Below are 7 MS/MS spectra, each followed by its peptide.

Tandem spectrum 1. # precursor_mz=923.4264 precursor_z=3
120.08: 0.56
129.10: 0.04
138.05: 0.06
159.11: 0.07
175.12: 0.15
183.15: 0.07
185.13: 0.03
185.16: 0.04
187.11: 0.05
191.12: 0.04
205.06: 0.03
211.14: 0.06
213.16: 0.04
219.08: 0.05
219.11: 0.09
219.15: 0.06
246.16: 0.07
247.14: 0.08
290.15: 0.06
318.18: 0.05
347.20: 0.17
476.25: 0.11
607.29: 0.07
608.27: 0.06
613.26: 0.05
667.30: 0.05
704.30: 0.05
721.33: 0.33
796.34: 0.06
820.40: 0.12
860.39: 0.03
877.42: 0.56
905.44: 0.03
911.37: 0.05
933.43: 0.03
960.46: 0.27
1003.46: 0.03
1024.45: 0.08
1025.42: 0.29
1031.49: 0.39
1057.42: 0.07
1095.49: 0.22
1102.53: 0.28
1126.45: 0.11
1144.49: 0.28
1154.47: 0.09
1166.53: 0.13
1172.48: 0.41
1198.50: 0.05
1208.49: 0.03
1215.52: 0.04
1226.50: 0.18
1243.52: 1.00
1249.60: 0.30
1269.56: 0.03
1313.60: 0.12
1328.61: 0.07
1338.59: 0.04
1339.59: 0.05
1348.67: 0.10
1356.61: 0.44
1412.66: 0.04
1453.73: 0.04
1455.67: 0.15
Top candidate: SVLDDHEDNFAIVFAAM[+15.9949]GVNMETAR 0.99
Calculated mass: 2767.2582 Da | Precursor error: -0.3 ppm | Observed mass: 2767.257 Da | Stretches of unproven order: S1-V2, L3-H6
Fragment ions: {"imm F": 120.08, "a2": 159.11, "y1": 175.12, "internal AI": 185.13, "internal VL-CO": 185.16, "b2": 187.11, "internal FA-CO": 191.12, "internal M[+15.9949]G": 205.06, "internal VL": 213.16, "internal AM[+15.9949]": 219.08, "internal FA": 219.11, "internal VF-CO": 219.15, "y2": 246.16, "internal VF": 247.14, "internal FAA": 290.15, "internal VFA": 318.18, "y3": 347.20, "y4": 476.25, "y5": 607.29, "b11-H2O(2+)": 613.26, "b6": 667.30, "y6-NH3": 704.30, "y6": 721.33, "b7": 796.34, "y7": 820.40, "y8-NH3": 860.39, "y8": 877.42, "b8": 911.37, "y9-CH4SO": 960.46, "y9": 1024.45, "b9": 1025.42, "y10-CH4SO": 1031.49, "y10": 1095.49, "y11-CH4SO": 1102.53, "a10": 1144.49, "b10-H2O": 1154.47, "y11": 1166.53, "b10": 1172.48, "a11": 1215.52, "b11-NH3": 1226.50, "b11": 1243.52, "y12-CH4SO": 1249.60, "y12": 1313.60, "a12": 1328.61, "b12-H2O": 1338.59, "b12-NH3": 1339.59, "y13-CH4SO": 1348.67, "b12": 1356.61, "y13": 1412.66, "b13": 1455.67}

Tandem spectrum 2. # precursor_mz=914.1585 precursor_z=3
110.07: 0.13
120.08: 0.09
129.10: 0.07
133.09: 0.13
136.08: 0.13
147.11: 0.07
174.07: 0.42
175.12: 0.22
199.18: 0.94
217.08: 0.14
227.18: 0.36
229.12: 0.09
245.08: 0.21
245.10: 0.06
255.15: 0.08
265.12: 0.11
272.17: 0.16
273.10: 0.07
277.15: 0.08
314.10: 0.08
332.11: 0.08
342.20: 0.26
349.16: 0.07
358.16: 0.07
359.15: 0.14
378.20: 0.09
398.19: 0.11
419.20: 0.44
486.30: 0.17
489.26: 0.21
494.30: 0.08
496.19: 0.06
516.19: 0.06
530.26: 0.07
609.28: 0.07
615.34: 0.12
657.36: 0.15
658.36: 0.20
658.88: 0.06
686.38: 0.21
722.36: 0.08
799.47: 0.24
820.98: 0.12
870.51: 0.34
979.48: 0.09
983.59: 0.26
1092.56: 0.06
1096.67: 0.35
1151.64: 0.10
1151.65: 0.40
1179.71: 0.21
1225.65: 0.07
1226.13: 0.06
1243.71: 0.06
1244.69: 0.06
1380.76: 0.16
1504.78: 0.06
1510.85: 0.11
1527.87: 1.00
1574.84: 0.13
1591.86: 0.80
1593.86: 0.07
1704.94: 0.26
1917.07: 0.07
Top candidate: LLDESTTYLLPNHM[+15.9949]LLALAETLPR 0.99
Calculated mass: 2739.4517 Da | Precursor error: +0.7 ppm | Observed mass: 2739.454 Da | Stretches of unproven order: E4-L9, P11-N12, L16-A17, T21-L22
Fragment ions: {"imm H": 110.07, "imm Y": 136.08, "y1": 175.12, "a2": 199.18, "internal ES": 217.08, "b2": 227.18, "internal LD": 229.12, "internal DE": 245.08, "y2-NH3": 255.15, "internal TY": 265.12, "y2": 272.17, "internal YL": 277.15, "internal DES-H2O": 314.10, "internal DES": 332.11, "b3": 342.20, "internal PNH": 349.16, "internal LDE": 358.16, "internal TYL": 378.20, "y4": 486.30, "internal PNHM[+15.9949]": 496.19, "internal PNHM[+15.9949]L": 609.28, "y5": 615.34, "y6": 686.38, "internal PNHM[+15.9949]LL": 722.36, "y7": 799.47, "y9": 983.59, "y10": 1096.67, "y11-CH4SO": 1179.71, "y11": 1243.71, "y12": 1380.76, "y14-CH4SO": 1527.87, "y14-NH3": 1574.84, "y14": 1591.86, "y15": 1704.94}

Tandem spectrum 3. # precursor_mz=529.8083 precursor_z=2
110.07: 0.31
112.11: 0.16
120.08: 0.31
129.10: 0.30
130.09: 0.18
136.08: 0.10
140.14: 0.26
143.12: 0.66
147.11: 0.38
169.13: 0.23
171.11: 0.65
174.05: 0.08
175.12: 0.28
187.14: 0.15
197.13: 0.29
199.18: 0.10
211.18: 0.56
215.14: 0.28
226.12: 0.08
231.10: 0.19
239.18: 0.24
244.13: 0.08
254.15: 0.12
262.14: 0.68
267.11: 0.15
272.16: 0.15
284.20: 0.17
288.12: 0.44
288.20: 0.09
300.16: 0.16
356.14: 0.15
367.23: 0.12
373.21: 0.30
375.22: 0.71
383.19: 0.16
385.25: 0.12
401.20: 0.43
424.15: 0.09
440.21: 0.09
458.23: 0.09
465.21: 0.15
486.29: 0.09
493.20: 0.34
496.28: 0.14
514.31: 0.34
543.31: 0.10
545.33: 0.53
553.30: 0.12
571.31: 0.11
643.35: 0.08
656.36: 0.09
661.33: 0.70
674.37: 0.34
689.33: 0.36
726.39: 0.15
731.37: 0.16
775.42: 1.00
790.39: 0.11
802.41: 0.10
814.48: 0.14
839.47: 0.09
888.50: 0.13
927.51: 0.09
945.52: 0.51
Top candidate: LGITEGIIDK 0.99
Calculated mass: 1057.6019 Da | Precursor error: +0.1 ppm | Observed mass: 1057.602 Da | Stretches of unproven order: none
Fragment ions: {"y1-H2O": 129.10, "y1-NH3": 130.09, "a2": 143.12, "y1": 147.11, "b2": 171.11, "internal IT-CO": 187.14, "internal IT-H2O": 197.13, "internal IT": 215.14, "internal TE": 231.10, "y2-H2O": 244.13, "internal GIT-H2O": 254.15, "y2": 262.14, "internal GIT": 272.16, "b3": 284.20, "internal TEG": 288.12, "internal EGI": 300.16, "b4-H2O": 367.23, "y3": 375.22, "internal GITE": 401.20, "b5-H2O": 496.28, "a6": 543.31, "y5": 545.33, "b6-H2O": 553.30, "b6": 571.31, "y6-H2O": 656.36, "y6": 674.37, "y7": 775.42, "y8": 888.50, "y9-H2O": 927.51, "y9": 945.52}

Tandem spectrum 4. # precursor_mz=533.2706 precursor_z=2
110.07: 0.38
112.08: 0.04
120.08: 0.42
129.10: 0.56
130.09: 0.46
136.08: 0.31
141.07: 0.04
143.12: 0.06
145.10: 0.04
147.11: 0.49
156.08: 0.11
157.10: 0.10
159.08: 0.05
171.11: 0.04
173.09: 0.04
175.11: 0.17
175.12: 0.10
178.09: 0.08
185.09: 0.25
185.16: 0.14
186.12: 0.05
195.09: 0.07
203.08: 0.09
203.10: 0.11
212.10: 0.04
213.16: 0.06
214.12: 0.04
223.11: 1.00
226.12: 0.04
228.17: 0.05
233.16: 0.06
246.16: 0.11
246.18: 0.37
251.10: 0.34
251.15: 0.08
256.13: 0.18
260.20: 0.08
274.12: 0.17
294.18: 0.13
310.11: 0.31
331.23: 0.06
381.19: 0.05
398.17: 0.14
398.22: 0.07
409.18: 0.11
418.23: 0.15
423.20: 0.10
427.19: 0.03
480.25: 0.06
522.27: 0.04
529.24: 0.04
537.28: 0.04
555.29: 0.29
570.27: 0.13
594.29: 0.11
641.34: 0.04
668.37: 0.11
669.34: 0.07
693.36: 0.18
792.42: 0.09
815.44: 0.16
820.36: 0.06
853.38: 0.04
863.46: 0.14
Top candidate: SYFLHGDVK 0.99
Calculated mass: 1064.5291 Da | Precursor error: -2.3 ppm | Observed mass: 1064.527 Da | Stretches of unproven order: S1-Y2, G6-D7
Fragment ions: {"imm H": 110.07, "imm F": 120.08, "y1-H2O": 129.10, "y1-NH3": 130.09, "imm Y": 136.08, "y1": 147.11, "internal HG": 195.09, "a2": 223.11, "y2-H2O": 228.17, "y2": 246.18, "b2": 251.10, "internal LH": 251.15, "internal HGD": 310.11, "b3": 398.17, "internal FLH": 398.22, "internal HGDV": 409.18, "y4": 418.23, "internal LHGD": 423.20, "y5-H2O": 537.28, "y5": 555.29, "y6": 668.37, "y7": 815.44, "b7": 820.36}

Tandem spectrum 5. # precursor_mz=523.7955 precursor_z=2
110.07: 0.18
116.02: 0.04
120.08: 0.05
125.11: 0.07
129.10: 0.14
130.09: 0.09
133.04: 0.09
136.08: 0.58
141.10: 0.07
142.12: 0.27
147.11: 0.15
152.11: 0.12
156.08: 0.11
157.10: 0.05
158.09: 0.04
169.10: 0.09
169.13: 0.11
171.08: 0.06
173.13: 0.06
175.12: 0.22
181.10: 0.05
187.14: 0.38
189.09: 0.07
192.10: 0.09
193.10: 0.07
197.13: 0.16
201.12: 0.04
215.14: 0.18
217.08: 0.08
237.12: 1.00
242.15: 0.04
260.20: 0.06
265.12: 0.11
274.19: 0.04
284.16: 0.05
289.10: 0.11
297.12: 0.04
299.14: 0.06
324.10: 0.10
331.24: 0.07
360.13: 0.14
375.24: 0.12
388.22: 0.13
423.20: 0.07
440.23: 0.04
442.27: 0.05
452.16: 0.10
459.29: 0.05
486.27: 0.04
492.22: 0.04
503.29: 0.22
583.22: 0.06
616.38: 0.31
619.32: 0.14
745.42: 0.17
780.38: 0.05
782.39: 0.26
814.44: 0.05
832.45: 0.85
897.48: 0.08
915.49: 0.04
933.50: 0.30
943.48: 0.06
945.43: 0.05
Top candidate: LTSELQTVR 0.99
Calculated mass: 1045.5768 Da | Precursor error: -0.3 ppm | Observed mass: 1045.576 Da | Stretches of unproven order: none
Fragment ions: {"y1-NH3": 158.09, "y1": 175.12, "a2": 187.14, "b2-H2O": 197.13, "b2": 215.14, "y2": 274.19, "b3-H2O": 284.16, "y3": 375.24, "internal LQTV": 442.27, "y4-NH3": 486.27, "y4": 503.29, "y5": 616.38, "y6": 745.42, "y7-H2O": 814.44, "y7": 832.45, "y8-H2O": 915.49, "y8": 933.50}

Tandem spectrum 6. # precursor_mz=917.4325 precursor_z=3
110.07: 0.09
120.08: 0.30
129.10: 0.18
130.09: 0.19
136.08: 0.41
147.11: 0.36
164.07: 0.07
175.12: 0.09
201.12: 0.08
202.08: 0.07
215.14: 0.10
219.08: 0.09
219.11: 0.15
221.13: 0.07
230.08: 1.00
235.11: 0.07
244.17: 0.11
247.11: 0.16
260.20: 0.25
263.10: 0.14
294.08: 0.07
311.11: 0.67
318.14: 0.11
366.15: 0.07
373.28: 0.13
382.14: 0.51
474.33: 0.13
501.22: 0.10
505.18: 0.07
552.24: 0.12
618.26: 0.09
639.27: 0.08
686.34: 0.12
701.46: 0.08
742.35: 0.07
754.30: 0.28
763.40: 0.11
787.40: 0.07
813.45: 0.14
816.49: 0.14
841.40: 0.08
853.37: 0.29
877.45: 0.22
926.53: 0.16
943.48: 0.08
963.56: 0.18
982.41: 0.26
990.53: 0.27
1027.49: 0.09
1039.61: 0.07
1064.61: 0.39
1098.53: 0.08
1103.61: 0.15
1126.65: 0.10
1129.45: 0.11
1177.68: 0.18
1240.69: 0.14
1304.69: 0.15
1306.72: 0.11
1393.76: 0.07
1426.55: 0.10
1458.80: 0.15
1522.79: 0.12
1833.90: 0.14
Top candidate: VEDHASDVEM[+15.9949]NNSEITFDNLTILK 0.99
Calculated mass: 2749.2753 Da | Precursor error: +0.2 ppm | Protein match: SFRICE_002549 (LOC126910781, A0A2H1WG10) | Location: 5-28 | Organism: Spodoptera frugiperda | Observed mass: 2749.276 Da | Stretches of unproven order: V1-A5, N19-L20
Fragment ions: {"imm H": 110.07, "imm F": 120.08, "y1-H2O": 129.10, "y1-NH3": 130.09, "y1": 147.11, "a2": 201.12, "y2": 260.20, "y3": 373.28, "y4": 474.33, "b5": 552.24, "b6": 639.27, "y6": 701.46, "b7": 754.30, "y7": 816.49, "b8": 853.37, "y8": 963.56, "b9": 982.41, "y9": 1064.61, "b10": 1129.45, "y10": 1177.68, "y11": 1306.72, "y12": 1393.76, "b13-H2O": 1426.55}

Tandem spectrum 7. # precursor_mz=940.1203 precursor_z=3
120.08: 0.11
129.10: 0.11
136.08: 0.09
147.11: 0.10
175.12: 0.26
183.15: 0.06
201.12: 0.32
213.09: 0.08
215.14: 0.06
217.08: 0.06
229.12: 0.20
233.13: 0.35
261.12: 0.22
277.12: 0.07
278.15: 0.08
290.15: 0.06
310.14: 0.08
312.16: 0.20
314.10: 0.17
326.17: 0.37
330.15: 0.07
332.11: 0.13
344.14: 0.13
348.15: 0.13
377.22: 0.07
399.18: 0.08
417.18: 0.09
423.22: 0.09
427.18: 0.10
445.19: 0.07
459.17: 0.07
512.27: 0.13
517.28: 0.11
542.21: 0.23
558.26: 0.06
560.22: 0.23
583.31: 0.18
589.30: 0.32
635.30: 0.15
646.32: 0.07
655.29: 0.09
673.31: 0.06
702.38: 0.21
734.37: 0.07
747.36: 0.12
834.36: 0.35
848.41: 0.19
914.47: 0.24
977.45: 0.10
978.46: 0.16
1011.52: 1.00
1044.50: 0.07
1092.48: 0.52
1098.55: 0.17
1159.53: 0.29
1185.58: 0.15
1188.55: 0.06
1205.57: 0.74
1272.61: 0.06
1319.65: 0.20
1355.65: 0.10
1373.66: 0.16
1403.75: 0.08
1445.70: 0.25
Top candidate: KENGEFEPLDLTPYSSPPDLPDVMK 0.99
Calculated mass: 2817.3419 Da | Precursor error: -1.0 ppm | Observed mass: 2817.339 Da | Stretches of unproven order: K1-E7, P8-L9, P13-Y14, P18-D19, P21-D22
Fragment ions: {"imm F": 120.08, "y1-H2O": 129.10, "imm Y": 136.08, "y1": 147.11, "y2-NH3": 261.12, "y2": 278.15, "internal PPD": 310.14, "internal PDV": 312.16, "internal PLD": 326.17, "internal PYS-H2O": 330.15, "internal PYS": 348.15, "y3": 377.22, "internal PPDL": 423.22, "y5": 589.30, "internal PPDLPD": 635.30, "y6": 702.38, "b7": 834.36, "y8": 914.47, "y9": 1011.52, "b9": 1044.50, "y10": 1098.55, "b10": 1159.53, "y11": 1185.58, "b11": 1272.61, "b12-H2O": 1355.65, "b12": 1373.66, "y13": 1445.70}

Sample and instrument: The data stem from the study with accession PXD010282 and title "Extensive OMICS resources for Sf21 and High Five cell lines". The study covers Spodoptera frugiperda and Trichoplusia ni. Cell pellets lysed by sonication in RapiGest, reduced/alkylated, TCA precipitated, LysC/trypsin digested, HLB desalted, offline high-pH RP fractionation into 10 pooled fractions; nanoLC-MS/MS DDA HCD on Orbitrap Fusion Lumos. For digestion, trypsin was used. Fragment peaks have been charge-reduced to 1+ wherever their charge could be determined.